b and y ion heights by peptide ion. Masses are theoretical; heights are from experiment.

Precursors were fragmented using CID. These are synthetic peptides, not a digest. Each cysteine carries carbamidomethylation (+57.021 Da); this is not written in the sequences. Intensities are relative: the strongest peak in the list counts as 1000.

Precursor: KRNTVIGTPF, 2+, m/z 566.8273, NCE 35
x=166.086 y=5 (y1)
x=263.139 y=1000 (y2)
x=285.203 y=8 (b2)
x=300.185 y=1 (b5(2+))
x=356.727 y=11 (b6(2+))
x=364.187 y=46 (y3)
x=385.238 y=8 (b7(2+))
x=399.246 y=11 (b3)
x=421.208 y=17 (y4)
x=435.761 y=79 (b8(2+))
x=484.288 y=83 (b9(2+))
x=500.294 y=10 (b4)
x=502.780 y=1 (y9(2+))
x=534.292 y=48 (y5)
x=599.362 y=130 (b5)
x=633.361 y=3 (y6)
x=712.446 y=345 (b6)
x=734.408 y=2 (y7)
x=769.468 y=85 (b7)
x=848.451 y=2 (y8)
x=870.516 y=586 (b8)
x=967.568 y=1 (b9)
x=1004.552 y=20 (y9)

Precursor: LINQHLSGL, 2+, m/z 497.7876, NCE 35
x=132.102 y=1 (y1)
x=189.123 y=84 (y2)
x=227.175 y=225 (b2)
x=276.155 y=64 (y3)
x=303.672 y=1 (b5(2+))
x=341.218 y=29 (b3)
x=360.214 y=7 (b6(2+))
x=384.704 y=70 (y7(2+))
x=389.239 y=59 (y4)
x=403.730 y=53 (b7(2+))
x=432.240 y=89 (b8(2+))
x=441.246 y=73 (y8(2+))
x=469.277 y=25 (b4)
x=526.298 y=71 (y5)
x=606.336 y=58 (b5)
x=654.357 y=42 (y6)
x=719.420 y=151 (b6)
x=768.400 y=1000 (y7)
x=806.452 y=183 (b7)
x=863.473 y=65 (b8)
x=881.484 y=44 (y8)

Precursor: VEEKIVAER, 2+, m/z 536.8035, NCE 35
x=175.119 y=157 (y1)
x=229.118 y=224 (b2)
x=237.637 y=2 (y4(2+))
x=294.179 y=18 (y5(2+))
x=300.174 y=3 (b5(2+))
x=304.162 y=79 (y2)
x=349.708 y=17 (b6(2+))
x=358.161 y=211 (b3)
x=358.227 y=211 (y6(2+))
x=375.199 y=311 (y3)
x=385.226 y=6 (b7(2+))
x=422.748 y=895 (y7(2+))
x=449.748 y=10 (b8(2+))
x=474.267 y=961 (y4)
x=486.256 y=148 (b4)
x=487.269 y=235 (y8(2+))
x=587.351 y=1000 (y5)
x=599.340 y=326 (b5)
x=698.408 y=136 (b6)
x=715.446 y=351 (y6)
x=769.445 y=40 (b7)
x=844.489 y=430 (y7)
x=898.488 y=201 (b8)
x=973.531 y=21 (y8)

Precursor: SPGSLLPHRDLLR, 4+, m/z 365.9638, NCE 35
x=144.605 y=1 (y2(2+))
x=175.119 y=12 (y1)
x=185.092 y=59 (b2)
x=201.147 y=16 (y3(2+))
x=242.114 y=12 (b3)
x=288.203 y=16 (y2)
x=302.847 y=273 (y7(3+))
x=329.146 y=9 (b4)
x=336.711 y=31 (y5(2+))
x=354.189 y=42 (b10(3+))
x=378.237 y=22 (y9(3+))
x=395.216 y=2 (b8(2+))
x=401.287 y=18 (y3)
x=407.247 y=64 (y10(3+))
x=426.254 y=551 (y11(3+))
x=442.230 y=198 (b5)
x=453.767 y=1000 (y7(2+))
x=458.605 y=284 (y12(3+))
x=510.309 y=61 (y8(2+))
x=516.314 y=4 (y4)
x=555.314 y=21 (b6)
x=566.851 y=58 (y9(2+))
x=587.322 y=1 (b11(2+))
x=610.367 y=9 (y10(2+))
x=638.878 y=9 (y11(2+))
x=652.366 y=4 (b7)
x=672.415 y=1 (y5)
x=687.404 y=1 (y12(2+))
x=809.474 y=1 (y6)

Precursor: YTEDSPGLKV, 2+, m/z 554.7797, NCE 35
x=246.181 y=157 (y2)
x=257.173 y=7 (y5(2+))
x=265.118 y=310 (b2)
x=300.689 y=2 (y6(2+))
x=358.203 y=2 (y7(2+))
x=359.265 y=14 (y3)
x=394.161 y=29 (b3)
x=416.287 y=29 (y4)
x=422.724 y=11 (y8(2+))
x=473.248 y=63 (y9(2+))
x=496.240 y=54 (b9(2+))
x=509.188 y=125 (b4)
x=513.340 y=299 (y5)
x=596.220 y=94 (b5)
x=600.372 y=227 (y6)
x=693.273 y=9 (b6)
x=715.398 y=297 (y7)
x=750.294 y=12 (b7)
x=844.441 y=1000 (y8)
x=863.378 y=236 (b8)
x=945.489 y=158 (y9)
x=991.473 y=38 (b9)

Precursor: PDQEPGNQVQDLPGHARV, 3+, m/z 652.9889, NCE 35
x=213.087 y=23 (b2)
x=241.645 y=6 (y4(2+))
x=270.156 y=6 (y5(2+))
x=274.187 y=7 (y2)
x=318.682 y=97 (y6(2+))
x=341.146 y=78 (b3)
x=345.224 y=28 (y3)
x=375.224 y=82 (y7(2+))
x=432.738 y=11 (y8(2+))
x=470.188 y=321 (b4)
x=482.283 y=19 (y4)
x=496.767 y=54 (y9(2+))
x=539.305 y=48 (y5)
x=546.301 y=22 (y10(2+))
x=567.241 y=12 (b5)
x=610.331 y=33 (y11(2+))
x=624.262 y=52 (b6)
x=636.358 y=449 (y6)
x=667.352 y=9 (y12(2+))
x=695.863 y=33 (y13(2+))
x=738.305 y=20 (b7)
x=744.389 y=1000 (y14(2+))
x=749.442 y=62 (y7)
x=806.871 y=18 (b15(2+))
x=808.911 y=92 (y15(2+))
x=842.390 y=13 (b16(2+))
x=864.469 y=150 (y8)
x=866.364 y=63 (b8)
x=872.940 y=81 (y16(2+))
x=920.440 y=7 (b17(2+))
x=930.453 y=71 (y17(2+))
x=965.432 y=30 (b9)
x=992.527 y=75 (y9)
x=1091.596 y=9 (y10)
x=1093.491 y=10 (b10)
x=1208.518 y=74 (b11)
x=1219.654 y=1 (y11)
x=1321.602 y=16 (b12)
x=1333.697 y=1 (y12)
x=1475.676 y=1 (b14)
x=1487.771 y=1 (y14)

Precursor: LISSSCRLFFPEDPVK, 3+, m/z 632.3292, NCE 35
x=227.175 y=41 (b2)
x=246.181 y=5 (y2)
x=294.155 y=4 (y5(2+))
x=314.207 y=12 (b3)
x=342.682 y=56 (y6(2+))
x=343.234 y=37 (y3)
x=401.239 y=13 (b4)
x=416.216 y=48 (y7(2+))
x=458.261 y=20 (y4)
x=459.247 y=26 (b8(2+))
x=488.271 y=10 (b5)
x=489.750 y=16 (y8(2+))
x=532.781 y=62 (b9(2+))
x=546.292 y=31 (y9(2+))
x=587.304 y=16 (y5)
x=606.316 y=119 (b10(2+))
x=624.343 y=83 (y10(2+))
x=648.302 y=10 (b6)
x=654.842 y=5 (b11(2+))
x=684.356 y=118 (y6)
x=704.358 y=25 (y11(2+))
x=719.363 y=11 (b12(2+))
x=747.874 y=39 (y12(2+))
x=776.877 y=46 (b13(2+))
x=791.390 y=54 (y13(2+))
x=804.403 y=11 (b7)
x=825.403 y=64 (b14(2+))
x=831.425 y=55 (y7)
x=834.906 y=1000 (y14(2+))
x=874.937 y=21 (b15(2+))
x=891.448 y=46 (y15(2+))
x=917.487 y=12 (b8)
x=978.493 y=19 (y8)
x=1064.556 y=28 (b9)
x=1091.577 y=6 (y9)
x=1211.624 y=19 (b10)
x=1247.678 y=1 (y10)
x=1494.741 y=1 (y12)

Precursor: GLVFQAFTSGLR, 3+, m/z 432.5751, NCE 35
x=171.113 y=260 (b2)
x=173.116 y=29 (y3(2+))
x=175.119 y=193 (y1)
x=267.156 y=22 (y5(2+))
x=270.181 y=259 (b3)
x=288.203 y=82 (y2)
x=345.224 y=65 (y3)
x=376.208 y=214 (y7(2+))
x=417.250 y=188 (b4)
x=432.257 y=18 (y4)
x=440.238 y=30 (y8(2+))
x=513.772 y=783 (y9(2+))
x=533.304 y=146 (y5)
x=545.308 y=528 (b5)
x=563.306 y=1000 (y10(2+))
x=616.345 y=77 (b6)
x=619.848 y=168 (y11(2+))
x=680.373 y=30 (y6)
x=751.410 y=23 (y7)
x=763.414 y=13 (b7)
x=879.468 y=5 (y8)

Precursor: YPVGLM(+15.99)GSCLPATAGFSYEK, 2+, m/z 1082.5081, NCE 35
x=360.192 y=23 (b3)
x=417.213 y=23 (b4)
x=439.219 y=40 (y3)
x=526.251 y=122 (y4)
x=530.297 y=53 (b5)
x=535.761 y=9 (y10(2+))
x=592.303 y=7 (y11(2+))
x=672.319 y=6 (y12(2+))
x=673.319 y=73 (y5)
x=677.333 y=63 (b6)
x=730.341 y=280 (y6)
x=734.354 y=29 (b7)
x=744.345 y=3 (y14(2+))
x=801.378 y=178 (y7)
x=817.863 y=16 (y15(2+))
x=821.386 y=45 (b8)
x=874.405 y=10 (y16(2+))
x=902.425 y=276 (y8)
x=902.916 y=276 (y17(2+))
x=952.450 y=73 (y18(2+))
x=973.463 y=46 (y9)
x=981.417 y=63 (b9)
x=1000.976 y=187 (y19(2+))
x=1070.515 y=1000 (y10)
x=1094.501 y=133 (b10)
x=1183.599 y=176 (y11)
x=1191.554 y=17 (b11)
x=1262.591 y=104 (b12)
x=1343.630 y=182 (y12)
x=1363.638 y=62 (b13)
x=1430.662 y=130 (y13)
x=1434.676 y=115 (b14)
x=1487.683 y=441 (y14)
x=1491.697 y=34 (b15)
x=1634.719 y=206 (y15)
x=1638.766 y=72 (b16)
x=1725.797 y=25 (b17)
x=1747.803 y=34 (y16)
x=1804.824 y=179 (y17)
x=1888.861 y=17 (b18)
x=1903.893 y=37 (y18)

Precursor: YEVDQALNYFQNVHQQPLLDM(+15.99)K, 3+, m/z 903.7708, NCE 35
x=293.113 y=143 (b2)
x=294.148 y=90 (y2)
x=318.175 y=3 (y5(2+))
x=392.182 y=66 (b3)
x=409.175 y=28 (y3)
x=430.731 y=1 (y7(2+))
x=494.760 y=6 (y8(2+))
x=507.209 y=55 (b4)
x=522.259 y=22 (y4)
x=563.290 y=67 (y9(2+))
x=612.824 y=12 (y10(2+))
x=635.267 y=46 (b5)
x=635.343 y=46 (y5)
x=669.845 y=124 (y11(2+))
x=706.304 y=86 (b6)
x=732.396 y=106 (y6)
x=733.875 y=108 (y12(2+))
x=807.409 y=457 (y13(2+))
x=819.388 y=88 (b7)
x=860.455 y=45 (y7)
x=861.400 y=53 (b14(2+))
x=888.941 y=271 (y14(2+))
x=925.429 y=7 (b15(2+))
x=933.431 y=41 (b8)
x=945.962 y=647 (y15(2+))
x=988.513 y=23 (y8)
x=989.458 y=89 (b16(2+))
x=1002.504 y=677 (y16(2+))
x=1037.984 y=587 (b17(2+))
x=1038.023 y=587 (y17(2+))
x=1094.526 y=89 (b18(2+))
x=1096.495 y=39 (b9)
x=1125.572 y=38 (y9)
x=1159.565 y=691 (y19(2+))
x=1209.099 y=1000 (y20(2+))
x=1224.641 y=4 (y10)
x=1243.563 y=20 (b10)
x=1273.621 y=52 (y21(2+))
x=1282.100 y=9 (b21(2+))
x=1338.683 y=11 (y11)
x=1371.622 y=23 (b11)
x=1466.742 y=3 (y12)
x=1485.664 y=12 (b12)
x=1584.733 y=14 (b13)
x=1613.810 y=3 (y13)
x=1849.850 y=1 (b15)
x=1977.909 y=2 (b16)